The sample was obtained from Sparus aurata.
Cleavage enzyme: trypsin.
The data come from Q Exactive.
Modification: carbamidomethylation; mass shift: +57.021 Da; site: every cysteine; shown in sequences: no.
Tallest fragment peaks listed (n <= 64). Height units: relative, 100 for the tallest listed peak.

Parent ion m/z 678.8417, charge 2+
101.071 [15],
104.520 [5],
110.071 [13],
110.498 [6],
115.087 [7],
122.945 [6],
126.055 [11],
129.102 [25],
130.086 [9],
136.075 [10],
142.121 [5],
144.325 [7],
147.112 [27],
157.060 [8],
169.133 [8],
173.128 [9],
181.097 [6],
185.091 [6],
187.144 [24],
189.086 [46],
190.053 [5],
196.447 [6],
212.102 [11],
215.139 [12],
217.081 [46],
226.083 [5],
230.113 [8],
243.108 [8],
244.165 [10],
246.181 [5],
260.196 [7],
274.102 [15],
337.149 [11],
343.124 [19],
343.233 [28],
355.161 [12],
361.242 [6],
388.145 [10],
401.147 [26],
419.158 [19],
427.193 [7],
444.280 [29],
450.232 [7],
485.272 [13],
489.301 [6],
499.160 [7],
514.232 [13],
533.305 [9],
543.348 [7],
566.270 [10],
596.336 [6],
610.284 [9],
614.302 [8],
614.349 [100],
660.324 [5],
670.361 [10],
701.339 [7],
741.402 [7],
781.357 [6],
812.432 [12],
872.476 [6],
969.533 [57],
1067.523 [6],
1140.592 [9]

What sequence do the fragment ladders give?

The precursor at m/z 678.8417 with charge 2+ has a neutral mass of 1355.669 Da.

y ions, from the C-terminus, starting at water plus a proton (19.018):
y1 147.112: +128.094 = K
y2 246.181: +99.069 = V
y3 343.233: +97.052 = P
y4 444.280: +101.047 = T
y5 543.348: +99.068 = V
y? 872.476: +329.128 = a gap (residues unknown)
y? 969.533: +97.057 = P
y? 1140.592: +171.059 = perhaps G + N (order unknown)
From the last y ion up to MH+: 216.08 = perhaps D + T, or E + S (order unknown)

b series from the N-terminal end, starting value H+ (1.007):
b2 217.081: +216.074 = perhaps D + T, or E + S (order unknown)
b3 274.102: +57.021 = G
b4 388.145: +114.043 = N

Partial sequence: {216.074}GNP{329.128}VTPVK.

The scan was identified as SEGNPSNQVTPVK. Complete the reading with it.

216.074 = SE (calculated 216.075)
329.128 = SNQ (calculated 329.134)
Total: 1355.668 Da calculated, 1355.669 Da from the precursor.

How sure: firm, 99%
Assigned peaks:
mz,ion
101.071,Imm-Q
129.102,y1-18
130.086,y1-17
147.112,y1
189.086,a2
217.081,b2
246.181,y2
274.102,b3
343.233,y3
388.145,b4
427.193,PSNQ internal
444.280,y4
485.272,y9^2
543.348,y5
872.476,y8
969.533,y9
1140.592,y11